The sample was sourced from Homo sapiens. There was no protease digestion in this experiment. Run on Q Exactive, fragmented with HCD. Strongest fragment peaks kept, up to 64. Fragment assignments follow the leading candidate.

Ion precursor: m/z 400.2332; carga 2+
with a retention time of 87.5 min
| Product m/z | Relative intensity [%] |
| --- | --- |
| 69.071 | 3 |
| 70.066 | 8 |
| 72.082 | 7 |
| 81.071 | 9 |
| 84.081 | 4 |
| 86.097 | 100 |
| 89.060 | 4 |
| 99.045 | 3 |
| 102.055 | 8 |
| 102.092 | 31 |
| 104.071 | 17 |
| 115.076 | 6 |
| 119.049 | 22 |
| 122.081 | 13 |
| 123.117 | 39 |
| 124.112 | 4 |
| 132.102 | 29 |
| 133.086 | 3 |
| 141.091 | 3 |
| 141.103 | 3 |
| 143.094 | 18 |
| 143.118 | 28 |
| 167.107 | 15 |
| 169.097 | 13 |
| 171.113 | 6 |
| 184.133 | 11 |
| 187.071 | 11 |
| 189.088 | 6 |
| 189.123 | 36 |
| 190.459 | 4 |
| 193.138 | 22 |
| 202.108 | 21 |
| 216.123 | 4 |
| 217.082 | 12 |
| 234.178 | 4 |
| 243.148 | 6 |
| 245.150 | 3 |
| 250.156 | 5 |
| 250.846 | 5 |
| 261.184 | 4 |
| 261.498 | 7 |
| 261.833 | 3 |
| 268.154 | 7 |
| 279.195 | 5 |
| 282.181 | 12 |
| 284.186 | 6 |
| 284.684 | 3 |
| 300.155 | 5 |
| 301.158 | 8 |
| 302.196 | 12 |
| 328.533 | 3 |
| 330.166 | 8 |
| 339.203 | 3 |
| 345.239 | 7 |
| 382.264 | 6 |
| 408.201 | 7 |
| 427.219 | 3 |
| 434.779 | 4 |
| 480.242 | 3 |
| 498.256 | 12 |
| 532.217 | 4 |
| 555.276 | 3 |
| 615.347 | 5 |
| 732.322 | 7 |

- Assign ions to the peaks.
  132.102 = y1 | 189.123 = y2 | 217.082 = b2 | 330.166 = b3 | 427.219 = b4 | 498.256 = b5 | 171.113 = y2-18 | 480.242 = b5-18 | 189.088 = a2 | 282.181 = int. LPA | 339.203 = int. PALG | 70.066 = P immonium | 86.097 = L/I immonium | 102.055 = E immonium

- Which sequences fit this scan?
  {"SELPALGI": 0.98}

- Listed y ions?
  y1 and y2.

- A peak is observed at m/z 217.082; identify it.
  At m/z 217.082: b2, corresponding to the first 2 residues (SE), charge 1+.

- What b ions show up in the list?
  b2, b3, b4 and b5.